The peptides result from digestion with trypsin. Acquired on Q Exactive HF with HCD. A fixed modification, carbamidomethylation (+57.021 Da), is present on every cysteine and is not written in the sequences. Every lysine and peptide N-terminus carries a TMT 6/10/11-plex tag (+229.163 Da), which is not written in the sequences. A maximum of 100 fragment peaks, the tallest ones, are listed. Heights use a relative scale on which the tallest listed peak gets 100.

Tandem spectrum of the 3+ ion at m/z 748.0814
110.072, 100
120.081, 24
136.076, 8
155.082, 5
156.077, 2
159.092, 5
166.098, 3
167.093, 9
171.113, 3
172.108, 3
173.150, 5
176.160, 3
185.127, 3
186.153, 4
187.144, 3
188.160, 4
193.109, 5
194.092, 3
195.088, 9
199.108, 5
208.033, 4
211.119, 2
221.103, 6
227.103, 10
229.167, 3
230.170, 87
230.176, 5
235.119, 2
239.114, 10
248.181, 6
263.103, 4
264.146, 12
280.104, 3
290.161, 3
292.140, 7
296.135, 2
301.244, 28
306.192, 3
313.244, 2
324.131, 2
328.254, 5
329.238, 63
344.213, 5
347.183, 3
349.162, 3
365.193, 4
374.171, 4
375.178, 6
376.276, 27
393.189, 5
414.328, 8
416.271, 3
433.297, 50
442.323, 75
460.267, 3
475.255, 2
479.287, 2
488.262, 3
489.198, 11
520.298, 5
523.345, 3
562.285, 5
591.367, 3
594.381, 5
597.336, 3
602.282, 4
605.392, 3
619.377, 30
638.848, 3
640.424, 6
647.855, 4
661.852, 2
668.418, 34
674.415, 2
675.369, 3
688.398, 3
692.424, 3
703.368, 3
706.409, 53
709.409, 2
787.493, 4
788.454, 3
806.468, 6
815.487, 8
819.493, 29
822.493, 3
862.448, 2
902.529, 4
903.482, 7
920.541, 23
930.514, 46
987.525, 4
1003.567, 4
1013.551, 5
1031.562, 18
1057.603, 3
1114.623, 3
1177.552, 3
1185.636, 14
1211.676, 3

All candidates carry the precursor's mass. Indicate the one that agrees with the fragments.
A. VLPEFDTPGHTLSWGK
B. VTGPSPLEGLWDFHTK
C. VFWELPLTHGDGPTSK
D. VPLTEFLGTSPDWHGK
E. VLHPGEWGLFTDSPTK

Choice A (VLPEFDTPGHTLSWGK). Matched fragment ions of the b and y series: 17 for A, 2 for B, 2 for C, 4 for D and 3 for E.

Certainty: 0.99
Ions assigned:
| m/z | ion |
|---|---|
| 376.276 | y1+ |
| 433.297 | y2+ |
| 619.377 | y3+ |
| 706.409 | y4+ |
| 819.493 | y5+ |
| 920.541 | y6+ |
| 1057.603 | y7+ |
| 1114.623 | y8+ |
| 1211.676 | y9+ |
| 329.238 | b1+ |
| 442.323 | b2+ |
| 668.418 | b4+ |
| 815.487 | b5+ |
| 930.514 | b6+ |
| 1031.562 | b7+ |
| 1185.636 | b9+ |
| 661.852 | b10++ |
| 416.271 | y2-NH3+ |
| 688.398 | y4-H2O+ |
| 902.529 | y6-H2O+ |
| 520.298 | y7-H2O++ |
| 597.336 | y9-H2O++ |
| 647.855 | y10-H2O++ |
| 1013.551 | b7-H2O+ |
| 703.368 | b11-H2O++ |
| 301.244 | a1+ |
| 414.328 | a2+ |
| 640.424 | a4+ |
| 787.493 | a5+ |
| 1003.567 | a7+ |
| 155.082 | PG internal |
| 167.093 | GH-CO internal |
| 171.113 | TP-CO internal |
| 195.088 | GH internal |
| 199.108 | TP internal |
| 211.119 | HT-CO internal |
| 221.103 | HT-H2O internal |
| 227.103 | PE internal |
| 239.114 | HT internal |
| 263.103 | FD internal |
| 292.140 | PGH internal |
| 296.135 | GHT internal |
| 374.171 | PEF internal |
| 393.189 | TPGH internal |
| 489.198 | PEFD internal |
| 110.072 | imm(H) |
| 120.081 | imm(F) |
| 159.092 | imm(W) |
| 230.170 | tag ion |
Another precursor seems to contribute: NMSIIDAFK (2+), giving b2+ 475.255, y2+ 523.345, b3+ 562.285, y3+ 594.381, b4+ 675.369, y4+ 709.409, b5+ 788.454, y5+ 822.493, b6+ 903.482